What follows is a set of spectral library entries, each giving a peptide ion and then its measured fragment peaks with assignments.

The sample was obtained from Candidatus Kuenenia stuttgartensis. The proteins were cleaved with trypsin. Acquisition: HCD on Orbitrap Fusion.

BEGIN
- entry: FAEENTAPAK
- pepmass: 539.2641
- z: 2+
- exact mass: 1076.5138
idx;m/e;Height;assignment
1;120.081;999;imm F
2;123.756;47;
3;123.830;55;
4;129.103;65;y1-H2O
5;131.369;49;
6;131.449;48;
7;139.709;46;
8;139.865;47;
9;144.049;219;
10;146.044;44;
11;147.114;119;y1
12;147.868;46;
13;148.967;52;
14;149.032;44;
15;159.065;53;
16;170.221;51;
17;170.226;54;
18;170.299;52;
19;178.054;193;
20;182.597;57;
21;182.604;47;
22;191.119;682;a2
23;196.267;50;
24;196.375;57;
25;196.383;50;
26;199.181;125;
27;201.088;64;int AE
28;210.026;400;
29;211.653;50;
30;211.774;69;
31;212.022;190;
32;218.151;59;y2
33;219.114;399;b2
34;228.921;46;
35;229.048;51;
36;229.057;61;
37;241.083;47;
38;248.392;43;
39;248.535;48;
40;248.545;58;
41;270.619;50;
42;270.632;51;
43;270.984;90;
44;295.783;58;
45;297.193;52;y3-H2O
46;315.204;762;y3
47;324.628;47;
48;348.157;65;b3
49;357.888;47;
50;386.241;161;y4
51;396.557;44;
52;438.164;54;
53;456.175;50;
54;487.289;81;y5
55;527.212;50;
56;531.238;52;
57;601.333;189;y6
58;690.317;56;
59;730.376;258;y7
60;841.410;105;y8-H2O
61;849.344;63;
62;850.347;160;
63;859.420;688;y8
64;930.457;406;y9
END
P(correct): 99%

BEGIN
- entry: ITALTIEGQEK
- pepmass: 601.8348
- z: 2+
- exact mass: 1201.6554
idx;m/e;Height;assignment
1;120.199;24;
2;129.103;42;y1-H2O
3;142.124;148;
4;145.098;42;int TA-CO
5;147.114;31;y1
6;152.108;32;
7;157.134;70;int AL-CO
8;165.209;25;
9;169.135;35;
10;173.093;80;int TA
11;173.472;54;
12;177.222;26;
13;177.238;23;
14;178.054;24;
15;185.130;39;int AL
16;187.145;483;a2
17;190.595;29;
18;197.130;439;b2-H2O
19;205.456;25;
20;205.540;31;
21;215.140;375;b2
22;222.314;27;
23;223.146;24;
24;241.156;40;
25;241.229;26;
26;258.146;44;y2-H2O
27;262.665;25;
28;268.167;628;b3-H2O
29;276.157;55;y2
30;286.178;226;b3
31;297.121;33;int EGQ-H2O
32;315.055;25;
33;315.132;50;int EGQ
34;347.219;25;
35;347.351;24;
36;369.215;96;
37;371.267;77;a4
38;381.252;37;b4-H2O
39;386.206;27;y3-H2O
40;387.190;33;y3-NH3
41;387.226;43;int TALT
42;399.263;37;b4
43;404.216;34;y3
44;444.175;25;int EGQE
45;450.247;24;y8-H2O++
46;461.238;373;y4
47;464.289;33;
48;482.299;72;b5-H2O
49;485.766;44;y9-H2O++
50;500.311;31;b5
51;536.291;40;y10-H2O++
52;572.271;69;y5-H2O
53;590.281;408;y5
54;658.308;29;
55;703.366;405;y6
56;786.404;40;y7-H2O
57;804.414;999;y7
58;899.489;37;y8-H2O
59;917.499;453;y8
60;970.526;72;y9-H2O
61;988.536;849;y9
62;1071.573;40;y10-H2O
63;1089.584;392;y10
64;1099.569;31;
END
P(correct): 99%

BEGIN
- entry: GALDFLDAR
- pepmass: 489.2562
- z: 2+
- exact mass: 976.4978
idx;m/e;Height;assignment
1;120.082;91;imm F
2;129.067;113;b2
3;129.103;33;
4;143.119;58;
5;147.114;24;
6;157.134;43;int AL-CO
7;158.093;27;y1-NH3
8;171.114;18;
9;173.471;24;
10;175.120;90;y1
11;178.054;26;
12;183.114;40;
13;185.130;19;int AL
14;186.125;24;
15;197.130;178;
16;201.125;73;int LD-CO
17;204.136;139;
18;210.027;101;
19;215.140;213;
20;221.130;19;
21;224.042;23;
22;225.125;69;
23;229.120;163;int LD
24;229.130;28;y2-NH3
25;231.114;24;
26;233.166;30;int FL-CO
27;235.109;35;int DF-CO
28;242.151;76;b3
29;244.094;20;
30;246.157;744;y2
31;249.125;42;
32;254.151;40;
33;261.161;22;int FL
34;263.104;45;int DF
35;263.140;31;
36;272.162;27;
37;300.157;33;
38;311.173;23;y5++
39;317.220;114;
40;320.126;31;
41;344.158;40;y3-NH3
42;344.198;19;
43;357.179;42;b4
44;359.220;26;
45;361.185;197;y3
46;367.236;29;
47;376.189;54;int LDF
48;391.163;24;
49;401.220;38;
50;419.231;30;
51;459.227;20;
52;464.289;79;
53;474.270;240;y4
54;478.269;39;
55;496.279;28;
56;565.338;214;
57;604.313;20;y5-NH3
58;621.339;714;y5
59;678.422;26;
60;718.356;43;y6-H2O
61;719.336;23;y6-NH3
62;735.444;180;
63;736.367;999;y6
64;849.451;211;y7
END
P(correct): 99%